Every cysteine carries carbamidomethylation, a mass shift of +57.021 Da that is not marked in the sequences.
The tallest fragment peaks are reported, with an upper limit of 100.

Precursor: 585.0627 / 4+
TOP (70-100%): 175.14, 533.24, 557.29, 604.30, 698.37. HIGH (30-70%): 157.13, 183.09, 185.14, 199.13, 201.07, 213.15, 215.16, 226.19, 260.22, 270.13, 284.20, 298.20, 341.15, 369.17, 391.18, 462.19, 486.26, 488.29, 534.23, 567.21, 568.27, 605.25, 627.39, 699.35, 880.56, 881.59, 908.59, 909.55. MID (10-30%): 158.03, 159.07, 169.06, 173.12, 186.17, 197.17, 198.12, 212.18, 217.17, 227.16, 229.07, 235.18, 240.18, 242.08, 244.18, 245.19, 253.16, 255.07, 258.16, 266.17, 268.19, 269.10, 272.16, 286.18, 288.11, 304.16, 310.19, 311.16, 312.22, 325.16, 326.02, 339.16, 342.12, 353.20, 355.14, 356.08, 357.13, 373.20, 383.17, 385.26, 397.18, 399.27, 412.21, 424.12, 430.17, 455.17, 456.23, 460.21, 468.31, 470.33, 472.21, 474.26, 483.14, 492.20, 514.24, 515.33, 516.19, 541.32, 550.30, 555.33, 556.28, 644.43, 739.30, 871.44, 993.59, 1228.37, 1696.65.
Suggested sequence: FDKTTVTALKVSAEEIAAASER
P(correct): 99%
Mass error: -0.3 ppm; Cleavages seen: 9 of 21; Protein match: Histidinol dehydrogenase (hisD, Q8X8T3); Position in protein: 58-79; Organism: Escherichia coli; Observed mass: 2336.222 Da
Labelled peaks:
  157.13 y1-H2O
  175.14 y1
  235.18 a2
  286.18 y2-H2O
  304.16 y2
  373.20 b3-H2O or y3-H2O
  391.18 y3 or b3
  397.18 b7^2
  455.17 b13^3
  462.19 y4
  474.26 b4-H2O
  488.29 y9^2
  492.20 b4
  516.19 y5-NH3
  533.24 y5
  534.23 y5 isotope
  567.21 y11^2
  604.30 y6
  605.25 y6 isotope

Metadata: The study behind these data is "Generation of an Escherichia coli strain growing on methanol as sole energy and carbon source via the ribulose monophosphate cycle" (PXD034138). The sample was sourced from Escherichia coli. The sample: material: cells. Enzyme used for proteolysis: trypsin. Measurements were performed with Orbitrap Fusion Lumos as the instrument. The fragment scans are low resolution (about ±0.5 m/z).